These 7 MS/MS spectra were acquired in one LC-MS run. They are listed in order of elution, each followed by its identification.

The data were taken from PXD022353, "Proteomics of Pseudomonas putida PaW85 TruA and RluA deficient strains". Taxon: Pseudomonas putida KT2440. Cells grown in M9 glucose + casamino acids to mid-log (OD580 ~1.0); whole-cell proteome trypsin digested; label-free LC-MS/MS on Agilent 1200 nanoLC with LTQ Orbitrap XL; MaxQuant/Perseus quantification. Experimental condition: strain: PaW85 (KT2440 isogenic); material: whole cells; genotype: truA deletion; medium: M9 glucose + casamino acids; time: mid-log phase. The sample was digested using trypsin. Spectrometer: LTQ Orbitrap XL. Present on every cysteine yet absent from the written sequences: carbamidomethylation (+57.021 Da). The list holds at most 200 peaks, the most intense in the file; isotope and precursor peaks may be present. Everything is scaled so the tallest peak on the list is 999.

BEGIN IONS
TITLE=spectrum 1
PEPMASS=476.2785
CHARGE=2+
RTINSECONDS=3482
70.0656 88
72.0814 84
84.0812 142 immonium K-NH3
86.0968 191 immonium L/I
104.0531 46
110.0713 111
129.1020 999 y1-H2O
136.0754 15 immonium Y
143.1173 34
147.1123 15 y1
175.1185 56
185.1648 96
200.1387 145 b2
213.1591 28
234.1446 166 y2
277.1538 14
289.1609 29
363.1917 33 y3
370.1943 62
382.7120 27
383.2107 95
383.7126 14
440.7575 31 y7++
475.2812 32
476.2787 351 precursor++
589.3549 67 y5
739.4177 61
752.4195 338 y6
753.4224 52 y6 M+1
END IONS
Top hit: AKYLLESK
Match probability: 99%

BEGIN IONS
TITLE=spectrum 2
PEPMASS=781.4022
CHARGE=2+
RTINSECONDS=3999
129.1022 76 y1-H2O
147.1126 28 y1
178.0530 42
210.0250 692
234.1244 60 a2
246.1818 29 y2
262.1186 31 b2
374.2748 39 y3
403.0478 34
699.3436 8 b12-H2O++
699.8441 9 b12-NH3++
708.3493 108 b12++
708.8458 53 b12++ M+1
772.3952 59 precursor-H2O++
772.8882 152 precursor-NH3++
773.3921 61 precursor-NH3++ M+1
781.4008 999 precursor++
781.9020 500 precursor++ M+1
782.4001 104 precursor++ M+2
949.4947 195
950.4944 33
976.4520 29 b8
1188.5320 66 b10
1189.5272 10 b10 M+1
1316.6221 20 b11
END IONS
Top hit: NFEDISRNPDKVK
Match probability: 90%

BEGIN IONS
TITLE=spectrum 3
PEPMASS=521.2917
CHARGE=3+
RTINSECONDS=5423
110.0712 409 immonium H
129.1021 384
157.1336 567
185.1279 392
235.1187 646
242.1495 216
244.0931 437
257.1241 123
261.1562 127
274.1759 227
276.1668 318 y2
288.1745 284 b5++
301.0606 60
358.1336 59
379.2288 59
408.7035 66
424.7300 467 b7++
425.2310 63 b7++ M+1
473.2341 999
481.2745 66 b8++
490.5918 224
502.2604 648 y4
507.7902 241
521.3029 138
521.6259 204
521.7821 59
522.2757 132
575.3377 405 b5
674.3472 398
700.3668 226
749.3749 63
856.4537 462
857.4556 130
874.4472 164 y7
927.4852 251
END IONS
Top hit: IRPAHICLVPETR
Match probability: 99%
Looks chimeric with: IAGVNIPDNK/2 at m/z 520.79, with b2 185.1279, b3 242.1495, y2 261.1562, y4 473.2341, y6 700.3668, y8 856.4537, y9 927.4852

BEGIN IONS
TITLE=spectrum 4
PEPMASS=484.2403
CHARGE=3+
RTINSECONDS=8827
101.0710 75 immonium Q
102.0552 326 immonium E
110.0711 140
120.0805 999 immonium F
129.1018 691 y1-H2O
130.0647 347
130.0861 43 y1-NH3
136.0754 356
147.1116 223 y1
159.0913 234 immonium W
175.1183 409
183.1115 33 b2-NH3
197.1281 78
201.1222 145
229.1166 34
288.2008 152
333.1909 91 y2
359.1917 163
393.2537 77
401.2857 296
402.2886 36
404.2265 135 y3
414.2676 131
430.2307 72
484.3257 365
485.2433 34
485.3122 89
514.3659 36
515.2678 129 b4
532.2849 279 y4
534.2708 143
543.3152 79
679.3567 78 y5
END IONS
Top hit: KAEWQEFQAWK
Match probability: 90%
Could also be: QAEWKEFQAWK, probability 5%

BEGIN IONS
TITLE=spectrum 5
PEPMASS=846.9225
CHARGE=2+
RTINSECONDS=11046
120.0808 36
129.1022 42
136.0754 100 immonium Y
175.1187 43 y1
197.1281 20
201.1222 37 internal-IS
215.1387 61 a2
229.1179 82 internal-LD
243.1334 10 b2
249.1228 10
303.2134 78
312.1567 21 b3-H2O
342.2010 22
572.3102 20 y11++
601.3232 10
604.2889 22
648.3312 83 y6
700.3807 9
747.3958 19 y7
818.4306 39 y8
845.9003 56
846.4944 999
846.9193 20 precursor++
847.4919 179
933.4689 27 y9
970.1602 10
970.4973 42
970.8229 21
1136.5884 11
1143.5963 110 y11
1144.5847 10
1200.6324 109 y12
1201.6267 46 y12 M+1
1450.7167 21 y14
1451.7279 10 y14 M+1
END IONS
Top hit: EISYGPLDAVGESLSR
Match probability: 99%

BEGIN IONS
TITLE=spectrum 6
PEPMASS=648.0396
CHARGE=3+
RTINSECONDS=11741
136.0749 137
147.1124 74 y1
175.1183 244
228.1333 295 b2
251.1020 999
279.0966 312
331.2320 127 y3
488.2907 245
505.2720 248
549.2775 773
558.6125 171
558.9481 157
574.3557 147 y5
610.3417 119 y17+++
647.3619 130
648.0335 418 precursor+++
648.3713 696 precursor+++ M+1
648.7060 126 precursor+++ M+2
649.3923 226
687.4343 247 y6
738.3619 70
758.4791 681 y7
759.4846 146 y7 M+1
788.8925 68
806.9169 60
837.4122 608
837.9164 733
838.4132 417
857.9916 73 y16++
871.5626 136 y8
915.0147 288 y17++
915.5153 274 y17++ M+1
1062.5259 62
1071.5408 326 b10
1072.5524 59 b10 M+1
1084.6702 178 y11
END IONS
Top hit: INEEMKIAAAIALKDLAK
Match probability: 99%

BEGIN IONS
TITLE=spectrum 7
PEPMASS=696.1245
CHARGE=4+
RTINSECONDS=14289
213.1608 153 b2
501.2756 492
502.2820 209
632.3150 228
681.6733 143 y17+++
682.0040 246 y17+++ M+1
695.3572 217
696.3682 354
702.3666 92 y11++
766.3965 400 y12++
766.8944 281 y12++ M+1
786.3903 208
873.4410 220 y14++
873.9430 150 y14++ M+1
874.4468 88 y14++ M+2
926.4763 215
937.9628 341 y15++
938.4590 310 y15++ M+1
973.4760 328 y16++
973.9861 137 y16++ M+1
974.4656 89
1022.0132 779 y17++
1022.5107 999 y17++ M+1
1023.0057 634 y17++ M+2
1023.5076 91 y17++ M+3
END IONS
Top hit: VLALASALPAEDVQFYYQMGLIGRR
Match probability: 90%